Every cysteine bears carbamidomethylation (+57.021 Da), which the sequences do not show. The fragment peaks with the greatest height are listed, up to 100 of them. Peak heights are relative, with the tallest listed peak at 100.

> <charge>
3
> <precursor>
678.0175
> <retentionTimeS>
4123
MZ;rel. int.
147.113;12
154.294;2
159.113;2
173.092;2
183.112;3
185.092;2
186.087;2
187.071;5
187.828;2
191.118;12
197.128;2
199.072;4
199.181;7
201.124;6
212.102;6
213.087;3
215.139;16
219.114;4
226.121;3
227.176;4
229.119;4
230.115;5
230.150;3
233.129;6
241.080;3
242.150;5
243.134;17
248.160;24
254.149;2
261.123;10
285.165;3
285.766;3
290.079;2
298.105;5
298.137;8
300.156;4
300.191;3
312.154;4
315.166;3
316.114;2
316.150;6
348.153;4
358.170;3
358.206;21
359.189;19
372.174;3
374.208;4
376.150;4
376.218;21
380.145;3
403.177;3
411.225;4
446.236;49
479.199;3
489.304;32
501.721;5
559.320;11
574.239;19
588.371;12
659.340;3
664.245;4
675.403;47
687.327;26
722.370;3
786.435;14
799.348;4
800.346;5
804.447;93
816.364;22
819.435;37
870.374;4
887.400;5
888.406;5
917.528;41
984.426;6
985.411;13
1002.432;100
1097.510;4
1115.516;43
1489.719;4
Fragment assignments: 147.113 y1, 248.160 y2, 376.218 y3, 489.304 y4, 588.371 y5, 675.403 y6, 804.447 y7, 917.528 y8, 285.165 b2, 574.239 b4, 687.327 b5, 816.364 b6, 887.400 b7, 1002.432 b8, 501.721 b8^2, 1115.516 b9, 230.150 y2-H2O, 358.206 y3-H2O, 359.189 y3-NH3, 786.435 y7-H2O, 799.348 b6-NH3, 870.374 b7-NH3, 984.426 b8-H2O, 985.411 b8-NH3, 1097.510 b9-H2O, 187.071 internal AD, 199.181 internal LI-CO, 201.124 internal DL-CO, 212.102 internal QT-H2O, 215.139 internal EL-CO, 227.176 internal LI, 229.119 internal DL, 230.115 internal QT, 242.150 internal LQ, 243.134 internal EL, 290.079 internal CE, 298.105 internal EAD-H2O, 298.137 internal ESV-H2O, 300.156 internal ADL, 300.191 internal SVL, 316.114 internal EAD, 316.150 internal ESV, 372.174 internal ELE, 888.406 b7+i
Top candidate: QRCELEADLIESVLQTK 0.99
Modifications: only the fixed ones
Theoretical neutral mass: 2031.0307 Da
Intensity explained: 76%

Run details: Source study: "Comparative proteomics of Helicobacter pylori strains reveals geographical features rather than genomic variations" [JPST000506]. Experimental condition: organism: Helicobacter pylori. Enzyme used for proteolysis: trypsin.